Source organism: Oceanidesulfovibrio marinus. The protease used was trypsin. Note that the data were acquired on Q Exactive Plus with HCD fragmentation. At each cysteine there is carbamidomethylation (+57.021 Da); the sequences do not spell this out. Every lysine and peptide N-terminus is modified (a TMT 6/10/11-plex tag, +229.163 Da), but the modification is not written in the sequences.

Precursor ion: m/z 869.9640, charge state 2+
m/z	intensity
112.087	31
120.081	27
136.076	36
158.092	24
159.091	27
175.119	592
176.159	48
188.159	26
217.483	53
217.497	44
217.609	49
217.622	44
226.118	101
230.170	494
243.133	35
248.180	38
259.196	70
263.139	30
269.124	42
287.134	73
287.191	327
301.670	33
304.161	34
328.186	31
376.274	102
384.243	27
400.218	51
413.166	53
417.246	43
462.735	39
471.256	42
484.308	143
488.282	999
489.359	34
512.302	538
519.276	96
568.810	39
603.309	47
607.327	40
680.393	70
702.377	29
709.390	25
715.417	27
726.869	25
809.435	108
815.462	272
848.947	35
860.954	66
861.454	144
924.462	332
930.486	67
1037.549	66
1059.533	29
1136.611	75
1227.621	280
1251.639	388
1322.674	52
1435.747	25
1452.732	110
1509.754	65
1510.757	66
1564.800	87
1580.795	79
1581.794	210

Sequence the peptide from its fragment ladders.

A precursor at m/z 869.9640 with charge 2+ means a neutral mass of 1737.913 Da.

We read the y series from the C-terminus, starting from water plus a proton (19.018):
y1 175.119: +156.101 = R
y2 304.161: +129.042 = E
y3 417.246: +113.085 = L/I
y4 488.282: +71.036 = A
y5 603.309: +115.027 = D
y6 702.377: +99.068 = V
y7 815.462: +113.085 = L/I
y8 930.486: +115.024 = D
y9 1059.533: +129.047 = E
y11 1227.621: +168.088 = a gap (could be A + P, in either order)
y13 1452.732: +225.111 = a gap (could be P + Q, in either order)
Delta mass, final y ion to intact peptide (MH+): 286.19 = G with the terminal +229.16

Reading the b ions from the N-terminus, with a proton (1.007) as the start:
b1 287.191: +286.184 = G with the terminal +229.16
b2 384.243: +97.052 = P
b3 512.302: +128.059 = Q
b5 680.393: +168.091 = a gap (could be A + P, in either order)
b6 809.435: +129.042 = E
b7 924.462: +115.027 = D
b8 1037.549: +113.087 = L/I
b9 1136.611: +99.062 = V
b10 1251.639: +115.028 = D
b11 1322.674: +71.035 = A
b13 1564.800: +242.126 = a gap (could be E + L/I, in either order)
What remains between the final b ion and the whole peptide (MH+, less water)? 156.11 = R

These steps get as far as GPQ(168.091 Da)EDLVDALER, leaving the gaps open. Read L as L or I.

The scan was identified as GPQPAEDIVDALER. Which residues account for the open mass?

Gap 168.091 -> PA (168.090)
The whole peptide comes to 1737.910 Da, against 1737.913 measured.

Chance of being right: 99%
Fragment ions: 488.282 y4, 175.119 y1, 512.302 b3, 230.170 whole tag, 1251.639 b10, 924.462 b7, 287.191 b1, 1227.621 y11, 815.462 y7, 861.454 parent-17^2+, 484.308 a3, 1452.732 y13, 809.435 b6, 226.118 internal-PQ, 1564.800 b13, 1136.611 b9, 287.134 y2-17, 259.196 a1, 680.393 b5, 930.486 y8, 860.954 parent-18^2+, 1037.549 b8, 413.166 internal-PAED, 1322.674 b11, 400.218 y3-17, 603.309 y5, 417.246 y3, 471.256 y4-17, 243.133 internal-LE, 304.161 y2, 112.087 R-17 immonium, 328.186 internal-DIV, 702.377 y6, 1059.533 y9, 384.243 b2, 726.869 y13^2+, 158.092 y1-17